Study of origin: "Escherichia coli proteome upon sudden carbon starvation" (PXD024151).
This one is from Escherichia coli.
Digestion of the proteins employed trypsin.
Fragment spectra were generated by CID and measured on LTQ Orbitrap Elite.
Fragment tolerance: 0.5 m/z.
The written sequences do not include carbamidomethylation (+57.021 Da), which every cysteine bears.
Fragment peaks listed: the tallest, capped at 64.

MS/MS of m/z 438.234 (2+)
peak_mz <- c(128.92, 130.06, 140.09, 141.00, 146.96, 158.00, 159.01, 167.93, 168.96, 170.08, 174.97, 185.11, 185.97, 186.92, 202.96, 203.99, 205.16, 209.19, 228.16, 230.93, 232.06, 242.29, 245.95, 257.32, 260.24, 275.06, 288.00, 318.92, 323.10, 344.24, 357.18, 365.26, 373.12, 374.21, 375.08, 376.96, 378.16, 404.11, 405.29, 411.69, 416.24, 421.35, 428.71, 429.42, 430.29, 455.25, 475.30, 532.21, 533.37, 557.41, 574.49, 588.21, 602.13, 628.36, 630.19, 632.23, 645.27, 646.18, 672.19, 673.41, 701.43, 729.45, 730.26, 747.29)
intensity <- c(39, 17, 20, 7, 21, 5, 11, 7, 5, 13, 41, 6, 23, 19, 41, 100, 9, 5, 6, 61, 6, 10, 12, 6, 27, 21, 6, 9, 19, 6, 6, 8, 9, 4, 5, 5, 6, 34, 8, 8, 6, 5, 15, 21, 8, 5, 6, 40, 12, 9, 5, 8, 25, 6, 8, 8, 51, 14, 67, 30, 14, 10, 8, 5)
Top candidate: TGEIRDGK
Confidence: fair
Alternatives: TEGIRDGK, speculative
The peaks leave doubt about the order of one residue pair.
Precursor neutral mass: 874.453 Da
Assignments for the leading candidate: 203.99 is y(2), 672.19 is b(6), 128.92 is y(1)-H2O, 185.97 is y(2)-H2O, 429.42 is prec-H2O^2, 146.96 is y(1), 159.01 is b(2), 318.92 is y(3), 588.21 is y(5), 475.30 is y(4), 288.00 is b(3)